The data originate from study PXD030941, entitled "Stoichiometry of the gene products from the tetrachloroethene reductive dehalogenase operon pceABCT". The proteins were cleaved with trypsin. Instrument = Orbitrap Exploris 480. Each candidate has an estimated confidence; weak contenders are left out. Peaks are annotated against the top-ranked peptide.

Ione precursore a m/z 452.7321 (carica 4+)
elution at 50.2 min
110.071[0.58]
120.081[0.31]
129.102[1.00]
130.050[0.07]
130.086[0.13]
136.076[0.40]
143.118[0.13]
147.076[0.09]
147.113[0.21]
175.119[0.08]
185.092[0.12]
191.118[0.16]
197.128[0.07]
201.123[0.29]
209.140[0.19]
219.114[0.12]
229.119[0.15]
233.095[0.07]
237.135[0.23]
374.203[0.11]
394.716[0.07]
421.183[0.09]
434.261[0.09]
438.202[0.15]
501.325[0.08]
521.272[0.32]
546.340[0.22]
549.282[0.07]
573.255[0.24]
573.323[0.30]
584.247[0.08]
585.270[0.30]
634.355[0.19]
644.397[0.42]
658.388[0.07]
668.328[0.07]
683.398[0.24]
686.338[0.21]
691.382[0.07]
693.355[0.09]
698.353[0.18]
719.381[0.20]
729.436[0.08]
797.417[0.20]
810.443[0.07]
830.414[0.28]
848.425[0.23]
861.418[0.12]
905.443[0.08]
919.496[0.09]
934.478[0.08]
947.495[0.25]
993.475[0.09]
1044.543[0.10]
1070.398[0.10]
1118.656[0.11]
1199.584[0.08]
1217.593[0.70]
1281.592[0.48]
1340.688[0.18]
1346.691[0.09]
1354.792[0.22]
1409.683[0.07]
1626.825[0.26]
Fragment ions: 147.113: y1 | 438.202: y4 | 585.270: y5 | 698.353: y6 | 861.418: y7 | 1281.592: y11 | 1409.683: y12 | 229.119: b2 | 810.443: b8 | 947.495: b9 | 129.102: y1-H2O | 130.086: y1-NH3 | 374.203: y4-CH4SO | 521.272: y5-CH4SO | 634.355: y6-CH4SO | 797.417: y7-CH4SO | 934.478: y8-CH4SO | 1217.593: y11-CH4SO | 201.123: a2 | 919.496: a9 | 421.183: int(PGEH) | 584.247: int(PGEHY) | 110.071: H immonium | 120.081: F immonium | 136.076: Y immonium
Assignment: VEGLKPGEHYIFSGM[Oxidation]K 99%
Modifications: oxidation on M15; Monoisotopic mass: 1806.8975 Da; Precursor error: +1.0 ppm; Matched intensity: 54%; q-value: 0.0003; Precursor neutral mass: 1806.899 Da